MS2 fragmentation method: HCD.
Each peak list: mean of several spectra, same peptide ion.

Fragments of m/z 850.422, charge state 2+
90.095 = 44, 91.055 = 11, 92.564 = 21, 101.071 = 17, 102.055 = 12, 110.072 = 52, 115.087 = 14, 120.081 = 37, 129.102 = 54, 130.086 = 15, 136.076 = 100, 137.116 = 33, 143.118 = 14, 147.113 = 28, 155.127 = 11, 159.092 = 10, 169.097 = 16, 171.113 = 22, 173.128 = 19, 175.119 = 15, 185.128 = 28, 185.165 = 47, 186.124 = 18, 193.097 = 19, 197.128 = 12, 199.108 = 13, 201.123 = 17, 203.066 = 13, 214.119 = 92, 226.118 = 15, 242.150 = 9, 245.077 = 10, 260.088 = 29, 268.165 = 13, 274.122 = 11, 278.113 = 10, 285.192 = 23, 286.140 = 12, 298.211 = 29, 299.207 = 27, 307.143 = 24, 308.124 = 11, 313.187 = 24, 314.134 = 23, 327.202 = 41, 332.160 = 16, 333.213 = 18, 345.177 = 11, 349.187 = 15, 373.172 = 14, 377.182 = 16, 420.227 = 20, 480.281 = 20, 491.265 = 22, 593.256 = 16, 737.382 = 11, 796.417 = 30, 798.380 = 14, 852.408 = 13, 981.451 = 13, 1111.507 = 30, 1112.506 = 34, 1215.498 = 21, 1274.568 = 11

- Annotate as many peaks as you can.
  y1 = 147.113 | y3 = 307.143 | y4 = 420.227 | y5 = 491.265 | y8 = 798.380 | y11 = 1111.507 | y12 = 1274.568 | b3 = 214.119 | b4 = 327.202 | y1-H2O = 129.102 | y1-NH3 = 130.086 | a3 = 186.124 | a4 = 299.207 | int. ALG = 242.150 | int. DSG = 260.088 | int. LGC = 274.122 | int. SGY = 308.124 | int. PTD = 314.134 | immonium Y = 136.076 | y11 isotope = 1112.506

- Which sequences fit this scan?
  GGVIVYPTDSGYALGCK
P(correct): 99%
Could also be: none

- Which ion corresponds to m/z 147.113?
  The peak at m/z 147.113 comes from y1, that is, the last residue (K), charge 1+.

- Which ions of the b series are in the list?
  b3 and b4.

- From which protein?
  Uncharacterized protein YciO (yciO, P0AFR4), residues 27 to 43.

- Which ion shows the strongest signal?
  Ion immonium Y is the peak at m/z 136.076: the immonium ion of tyrosine.